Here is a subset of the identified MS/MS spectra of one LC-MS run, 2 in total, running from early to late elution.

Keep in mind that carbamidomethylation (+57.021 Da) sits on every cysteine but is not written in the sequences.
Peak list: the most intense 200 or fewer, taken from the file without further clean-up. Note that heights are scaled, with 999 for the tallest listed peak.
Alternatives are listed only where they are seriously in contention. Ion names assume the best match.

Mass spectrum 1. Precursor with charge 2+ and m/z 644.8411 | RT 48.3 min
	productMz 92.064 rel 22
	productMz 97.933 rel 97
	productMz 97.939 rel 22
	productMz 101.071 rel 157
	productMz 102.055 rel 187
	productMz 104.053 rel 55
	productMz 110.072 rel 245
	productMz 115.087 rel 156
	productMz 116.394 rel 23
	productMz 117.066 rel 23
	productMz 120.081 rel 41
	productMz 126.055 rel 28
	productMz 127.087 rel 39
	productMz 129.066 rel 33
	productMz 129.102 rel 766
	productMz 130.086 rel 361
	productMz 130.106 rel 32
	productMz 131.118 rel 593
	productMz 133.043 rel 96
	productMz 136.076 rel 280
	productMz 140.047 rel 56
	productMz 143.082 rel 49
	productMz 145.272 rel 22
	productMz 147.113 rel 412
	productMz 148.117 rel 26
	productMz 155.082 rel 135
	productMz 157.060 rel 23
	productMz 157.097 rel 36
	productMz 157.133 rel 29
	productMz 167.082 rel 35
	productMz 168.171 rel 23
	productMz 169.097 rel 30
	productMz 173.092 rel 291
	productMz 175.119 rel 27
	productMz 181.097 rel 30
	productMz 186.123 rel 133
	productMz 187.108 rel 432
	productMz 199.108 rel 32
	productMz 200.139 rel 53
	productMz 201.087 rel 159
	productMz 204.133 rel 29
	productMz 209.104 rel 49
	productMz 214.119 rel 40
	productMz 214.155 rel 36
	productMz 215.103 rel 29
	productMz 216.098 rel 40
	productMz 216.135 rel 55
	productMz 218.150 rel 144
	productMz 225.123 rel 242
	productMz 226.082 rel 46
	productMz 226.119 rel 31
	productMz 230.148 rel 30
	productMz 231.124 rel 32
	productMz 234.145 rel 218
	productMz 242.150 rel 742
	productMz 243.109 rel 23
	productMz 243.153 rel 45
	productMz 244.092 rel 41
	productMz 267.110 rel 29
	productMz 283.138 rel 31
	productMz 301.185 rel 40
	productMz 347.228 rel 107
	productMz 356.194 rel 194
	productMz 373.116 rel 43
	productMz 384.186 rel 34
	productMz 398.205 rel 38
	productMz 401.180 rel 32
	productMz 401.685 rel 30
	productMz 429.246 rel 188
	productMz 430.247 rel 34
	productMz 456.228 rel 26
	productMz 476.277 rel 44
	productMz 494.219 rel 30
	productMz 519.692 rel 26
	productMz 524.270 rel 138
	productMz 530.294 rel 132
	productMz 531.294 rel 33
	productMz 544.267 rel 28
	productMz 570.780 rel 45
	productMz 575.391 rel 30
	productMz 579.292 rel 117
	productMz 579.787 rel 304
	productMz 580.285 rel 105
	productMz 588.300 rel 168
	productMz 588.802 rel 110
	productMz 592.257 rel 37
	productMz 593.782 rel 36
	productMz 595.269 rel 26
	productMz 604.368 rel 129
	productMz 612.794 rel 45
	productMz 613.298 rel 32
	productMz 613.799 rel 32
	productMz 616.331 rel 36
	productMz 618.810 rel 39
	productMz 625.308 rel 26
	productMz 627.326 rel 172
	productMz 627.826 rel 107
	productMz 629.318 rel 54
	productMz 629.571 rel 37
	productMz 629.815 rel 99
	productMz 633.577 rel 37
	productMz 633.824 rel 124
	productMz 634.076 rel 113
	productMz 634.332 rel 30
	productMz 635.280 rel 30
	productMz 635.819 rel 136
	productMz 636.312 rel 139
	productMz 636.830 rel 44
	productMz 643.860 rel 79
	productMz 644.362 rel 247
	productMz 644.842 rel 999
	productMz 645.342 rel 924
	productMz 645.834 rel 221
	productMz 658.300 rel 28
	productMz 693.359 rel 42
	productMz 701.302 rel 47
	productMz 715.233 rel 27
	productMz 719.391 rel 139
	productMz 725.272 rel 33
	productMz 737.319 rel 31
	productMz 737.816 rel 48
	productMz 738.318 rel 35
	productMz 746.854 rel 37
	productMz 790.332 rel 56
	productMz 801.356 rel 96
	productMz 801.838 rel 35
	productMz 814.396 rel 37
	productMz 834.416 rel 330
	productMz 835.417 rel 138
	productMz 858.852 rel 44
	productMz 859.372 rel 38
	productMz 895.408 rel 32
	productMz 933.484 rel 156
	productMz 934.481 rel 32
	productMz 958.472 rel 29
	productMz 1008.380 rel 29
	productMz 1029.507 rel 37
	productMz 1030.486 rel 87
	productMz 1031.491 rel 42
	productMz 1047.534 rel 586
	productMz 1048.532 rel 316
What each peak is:
- y1, 147.113
- y2, 234.145
- y3, 347.228
- y4, 476.277
- y5, 604.368
- y6, 719.391
- y7, 834.416
- y8, 933.484
- y9, 1047.534
- y9(2+), 524.270
- y10(2+), 588.300
- b2, 242.150
- b3, 356.194
- y1-H2O, 129.102
- y1-NH3, 130.086
- y2-H2O, 216.135
- y9-H2O, 1029.507
- y10-H2O(2+), 579.292
- y10-NH3(2+), 579.787
- b2-NH3, 225.123
- b7-H2O(2+), 398.205
- a2, 214.155
- precursor(2+), 644.842
- immonium Q, 101.071
- immonium E, 102.055
- y1-H2O 13C, 130.106
- y1 13C, 148.117
- b2 13C, 243.153
- y10-NH3(2+) 13C, 580.285
- y10(2+) 13C, 588.802
- precursor(2+) 13C, 645.342
- y7 13C, 835.417
- y8 13C, 934.481
- y9 13C, 1048.532
Interpretation: LQNVDDKELSK
Assignment confidence: secure
Precursor error: +0.5 ppm | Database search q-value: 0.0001 | Taxon: Nematostella vectensis | Measured neutral mass: 1287.668 Da

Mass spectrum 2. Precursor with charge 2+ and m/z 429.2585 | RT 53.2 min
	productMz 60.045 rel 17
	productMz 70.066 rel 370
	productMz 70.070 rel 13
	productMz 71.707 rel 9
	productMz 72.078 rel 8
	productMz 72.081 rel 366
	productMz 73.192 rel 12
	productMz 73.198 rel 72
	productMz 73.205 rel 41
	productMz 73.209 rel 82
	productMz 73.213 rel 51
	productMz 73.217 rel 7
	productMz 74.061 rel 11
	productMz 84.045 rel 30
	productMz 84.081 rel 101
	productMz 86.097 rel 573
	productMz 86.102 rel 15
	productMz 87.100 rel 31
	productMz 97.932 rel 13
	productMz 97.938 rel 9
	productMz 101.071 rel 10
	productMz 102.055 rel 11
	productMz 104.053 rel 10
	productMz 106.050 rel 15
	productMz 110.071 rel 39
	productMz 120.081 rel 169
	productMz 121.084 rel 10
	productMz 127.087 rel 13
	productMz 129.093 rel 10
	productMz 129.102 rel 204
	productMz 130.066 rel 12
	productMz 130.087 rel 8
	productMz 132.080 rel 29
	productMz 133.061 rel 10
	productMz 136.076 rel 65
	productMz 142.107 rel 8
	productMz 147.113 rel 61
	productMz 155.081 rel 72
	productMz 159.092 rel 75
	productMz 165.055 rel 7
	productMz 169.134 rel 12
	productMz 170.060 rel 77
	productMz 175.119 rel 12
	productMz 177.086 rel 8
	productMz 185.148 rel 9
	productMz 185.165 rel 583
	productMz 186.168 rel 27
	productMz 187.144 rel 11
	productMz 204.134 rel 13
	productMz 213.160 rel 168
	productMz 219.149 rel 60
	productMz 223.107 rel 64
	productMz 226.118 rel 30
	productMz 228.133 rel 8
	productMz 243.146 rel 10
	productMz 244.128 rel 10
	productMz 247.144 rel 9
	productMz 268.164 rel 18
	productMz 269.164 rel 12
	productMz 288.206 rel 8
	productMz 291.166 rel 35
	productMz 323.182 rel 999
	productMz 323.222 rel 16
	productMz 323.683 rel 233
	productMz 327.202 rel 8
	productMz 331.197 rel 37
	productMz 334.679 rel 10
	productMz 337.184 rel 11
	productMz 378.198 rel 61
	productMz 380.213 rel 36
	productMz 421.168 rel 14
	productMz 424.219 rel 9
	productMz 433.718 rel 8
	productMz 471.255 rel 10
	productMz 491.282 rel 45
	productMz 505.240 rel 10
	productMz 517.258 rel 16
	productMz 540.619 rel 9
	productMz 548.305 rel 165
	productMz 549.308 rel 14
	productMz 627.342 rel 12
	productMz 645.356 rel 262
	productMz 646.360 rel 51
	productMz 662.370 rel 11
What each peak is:
- y1, 147.113
- y2, 204.134
- y3, 291.166
- y4, 378.198
- y5, 491.282
- y6, 548.305
- y7, 645.356
- y7(2+), 323.182
- b2, 213.160
- y1-H2O, 129.102
- y1-NH3, 130.087
- y7-H2O, 627.342
- a2, 185.165
- int(PG-CO), 127.087
- int(PG), 155.081
- int(PGL), 268.164
- immonium S, 60.045
- immonium P, 70.066
- immonium V, 72.081
- immonium K-NH3, 84.081
- immonium L/I, 86.097
- immonium L/I 13C, 87.100
- a2 13C, 186.168
- y7(2+) 13C, 323.683
- y6 13C, 549.308
- y7 13C, 646.360
Interpretation: LVPGLSSGK
Assignment confidence: secure
Precursor error: +0.7 ppm | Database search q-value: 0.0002 | Taxon: Nematostella vectensis | Measured neutral mass: 856.502 Da

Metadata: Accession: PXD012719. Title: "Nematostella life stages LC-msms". Biological source: Nematostella vectensis. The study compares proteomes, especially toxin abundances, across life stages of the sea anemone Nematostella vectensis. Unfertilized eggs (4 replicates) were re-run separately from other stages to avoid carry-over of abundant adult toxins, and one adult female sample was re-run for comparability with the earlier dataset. The digestion used trypsin. Instrument: Q Exactive; fragmentation: HCD.